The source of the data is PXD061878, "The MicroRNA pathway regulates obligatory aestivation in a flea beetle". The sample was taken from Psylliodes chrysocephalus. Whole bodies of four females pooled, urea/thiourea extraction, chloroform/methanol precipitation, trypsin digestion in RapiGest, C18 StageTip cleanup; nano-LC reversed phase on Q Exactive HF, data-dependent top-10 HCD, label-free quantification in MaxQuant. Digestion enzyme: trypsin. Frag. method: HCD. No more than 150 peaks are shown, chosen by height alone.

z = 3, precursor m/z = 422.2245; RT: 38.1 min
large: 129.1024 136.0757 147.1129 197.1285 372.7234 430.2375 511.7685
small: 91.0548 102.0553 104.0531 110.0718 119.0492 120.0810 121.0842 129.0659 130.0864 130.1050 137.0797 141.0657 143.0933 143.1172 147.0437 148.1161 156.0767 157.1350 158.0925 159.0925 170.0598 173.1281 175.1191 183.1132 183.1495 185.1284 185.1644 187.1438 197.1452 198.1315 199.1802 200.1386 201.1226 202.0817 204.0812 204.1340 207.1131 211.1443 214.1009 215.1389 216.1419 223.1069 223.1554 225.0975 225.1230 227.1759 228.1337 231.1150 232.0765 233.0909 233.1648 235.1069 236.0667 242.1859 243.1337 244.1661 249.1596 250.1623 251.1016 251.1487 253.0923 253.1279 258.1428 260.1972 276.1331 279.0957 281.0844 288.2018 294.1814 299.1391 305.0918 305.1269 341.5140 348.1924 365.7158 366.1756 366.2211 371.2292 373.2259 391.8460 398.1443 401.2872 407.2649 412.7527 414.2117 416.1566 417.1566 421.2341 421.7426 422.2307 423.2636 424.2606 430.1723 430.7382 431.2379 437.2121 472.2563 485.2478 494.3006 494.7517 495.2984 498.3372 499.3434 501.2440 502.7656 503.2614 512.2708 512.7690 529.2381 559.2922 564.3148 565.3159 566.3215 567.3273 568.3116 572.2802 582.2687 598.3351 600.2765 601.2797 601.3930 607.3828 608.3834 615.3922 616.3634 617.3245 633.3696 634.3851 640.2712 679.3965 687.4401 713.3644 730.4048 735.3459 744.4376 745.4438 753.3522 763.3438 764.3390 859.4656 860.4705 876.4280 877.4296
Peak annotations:
147.1129 y(1) +K
260.1972 y(2) +L
494.3006 y(4) +AY
607.3828 y(5) +L
744.4376 y(6) +H
372.7234 y(6)²⁺
859.4656 y(7) +D
430.2375 y(7)²⁺
511.7685 y(8)²⁺ +Y
341.5140 y(8)³⁺
568.3116 y(9)²⁺ +L
243.1337 b(2) +EL
129.1024 y(1)-H2O
130.0864 y(1)-NH3
242.1859 y(2)-H2O
502.7656 y(8)-H2O²⁺
225.1230 b(2)-H2O
640.2712 b(5)-H2O
753.3522 b(6)-H2O
102.0553 a(1)
215.1389 a(2)
157.1350 internal LA-CO
185.1284 internal LA
207.1131 internal AY-CO
223.1554 internal HL-CO
225.0975 internal DH-CO
235.1069 internal AY
251.1016 internal YD-CO
251.1487 internal HL
253.0923 internal DH
279.0957 internal YD
348.1924 internal LAY
366.1756 internal DHL
416.1566 internal YDH
437.2121 internal DHLA
485.2478 internal HLAY
529.2381 internal LYDH
110.0718 immonium H
136.0757 immonium Y
130.1050 y(1)-H2O+i
137.0797 immonium Y+i
148.1161 y(1)+i
216.1419 a(2)+i
373.2259 y(6)²⁺+i
417.1566 internal YDH+i
430.7382 y(7)²⁺+i
431.2379 y(7)²⁺+2i
512.2708 y(8)²⁺+i
512.7690 y(8)²⁺+2i
608.3834 y(5)+i
745.4438 y(6)+i
860.4705 y(7)+i
First choice: ELYDHLAYLK 0.99
PTMs: none | Chemical formula: C60H89N13O17 | Cleavages seen: 8 of 9 | From protein: Microtubule-actin cross-linking factor 1 (PSYICH_LOCUS2778, A0A9P0CN41) | Position in protein: 9-18 | Taxon: Psylliodes chrysocephalus | Residues whose order the peaks leave open: A7-Y8